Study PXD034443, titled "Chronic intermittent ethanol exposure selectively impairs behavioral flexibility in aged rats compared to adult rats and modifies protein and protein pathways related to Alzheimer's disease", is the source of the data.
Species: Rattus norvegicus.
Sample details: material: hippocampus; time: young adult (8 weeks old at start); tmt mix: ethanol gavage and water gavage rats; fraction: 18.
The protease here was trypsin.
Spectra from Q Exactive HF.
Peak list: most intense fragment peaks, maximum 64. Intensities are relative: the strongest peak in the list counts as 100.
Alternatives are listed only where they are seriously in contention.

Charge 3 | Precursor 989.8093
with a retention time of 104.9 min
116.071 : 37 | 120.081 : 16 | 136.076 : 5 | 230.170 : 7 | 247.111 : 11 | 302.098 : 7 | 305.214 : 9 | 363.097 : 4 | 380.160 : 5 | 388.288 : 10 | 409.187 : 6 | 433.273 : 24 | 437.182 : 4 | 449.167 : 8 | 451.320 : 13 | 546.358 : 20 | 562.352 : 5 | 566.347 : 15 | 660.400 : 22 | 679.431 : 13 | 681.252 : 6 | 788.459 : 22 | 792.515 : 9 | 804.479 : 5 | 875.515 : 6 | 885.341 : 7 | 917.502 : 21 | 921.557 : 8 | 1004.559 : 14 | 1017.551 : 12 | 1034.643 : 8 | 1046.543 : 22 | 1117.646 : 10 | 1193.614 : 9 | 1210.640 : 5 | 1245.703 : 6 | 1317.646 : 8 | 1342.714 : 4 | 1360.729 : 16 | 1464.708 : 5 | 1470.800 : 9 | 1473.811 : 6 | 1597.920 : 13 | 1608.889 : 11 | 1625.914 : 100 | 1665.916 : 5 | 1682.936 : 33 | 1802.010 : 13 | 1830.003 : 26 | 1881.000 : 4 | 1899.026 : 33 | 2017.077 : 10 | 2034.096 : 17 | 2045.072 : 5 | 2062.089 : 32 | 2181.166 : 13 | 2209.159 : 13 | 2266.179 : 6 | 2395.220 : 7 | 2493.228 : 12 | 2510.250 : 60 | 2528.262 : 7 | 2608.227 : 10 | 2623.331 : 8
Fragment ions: [(116.071, "y1"), (120.081, "immonium F"), (136.076, "immonium Y"), (247.111, "y2"), (302.098, "GED internal"), (305.214, "intact tag"), (433.273, "b1"), (449.167, "FGED internal"), (546.358, "b2"), (660.400, "b3"), (788.459, "b4"), (917.502, "b5"), (1046.543, "b6"), (1193.614, "b7"), (1597.920, "a8"), (1608.889, "b8-17"), (1625.914, "b8"), (1665.916, "b9-17"), (1682.936, "b9"), (1802.010, "a10"), (1830.003, "b10"), (1899.026, "b11-98"), (2062.089, "b12-98"), (2209.159, "b13-98"), (2266.179, "b14-98"), (2395.220, "b15-98"), (2510.250, "b16-98"), (2608.227, "b16"), (2623.331, "b17-98")]
First choice: [TMTpro]-QINQEEFK[TMTpro]GFS[Phospho]YFGEDLMP, 99%
PTMs: a TMTpro tag on the N-terminus, a TMTpro tag on K8 and phosphorylation on S11
Elemental formula: C120[13C]14H198N25[15N]4O42PS
Calculated monoisotopic mass: 2966.4059 Da
Error: +0.1 ppm
From protein: Protein kinase C epsilon type (Prkce, P09216)
Location: 719-737
Organism: Rattus norvegicus
Residues whose order the peaks leave open: S11-D16